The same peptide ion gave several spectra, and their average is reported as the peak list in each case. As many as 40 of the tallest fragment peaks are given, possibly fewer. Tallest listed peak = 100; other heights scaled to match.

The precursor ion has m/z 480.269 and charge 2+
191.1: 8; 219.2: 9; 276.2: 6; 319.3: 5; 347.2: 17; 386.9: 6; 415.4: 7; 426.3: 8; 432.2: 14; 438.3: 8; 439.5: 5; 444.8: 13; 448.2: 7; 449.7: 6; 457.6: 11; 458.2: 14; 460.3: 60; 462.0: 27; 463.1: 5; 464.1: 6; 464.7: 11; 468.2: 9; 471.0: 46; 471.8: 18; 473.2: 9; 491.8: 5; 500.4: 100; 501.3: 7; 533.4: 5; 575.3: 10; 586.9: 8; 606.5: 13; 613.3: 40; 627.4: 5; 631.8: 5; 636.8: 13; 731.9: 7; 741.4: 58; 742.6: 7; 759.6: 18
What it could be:
- AFGAIPVER 0.99
Bond coverage: 5 of 8; From protein: Uncharacterized acyltransferase C1718.04 (SPBC1718.04, Q9P7P0); Location: 88-96; Protein's organism: Schizosaccharomyces pombe; Residues whose order the peaks leave open: P6-R9
Peak assignments: y4+ (500.4); b5+ (460.3); y7+ (741.4); precursor-H2O++ (471.0); y5+ (613.3); b4+ (347.2); y8++ (444.8); b2+ (219.2); a2+ (191.1); y4+ iso1 (501.3); y7+ iso1 (742.6); b3+ (276.2); a4+ (319.3)

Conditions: The sample was sourced from Schizosaccharomyces pombe. Dissociation method: CID. Fragment tolerance: 0.5 m/z.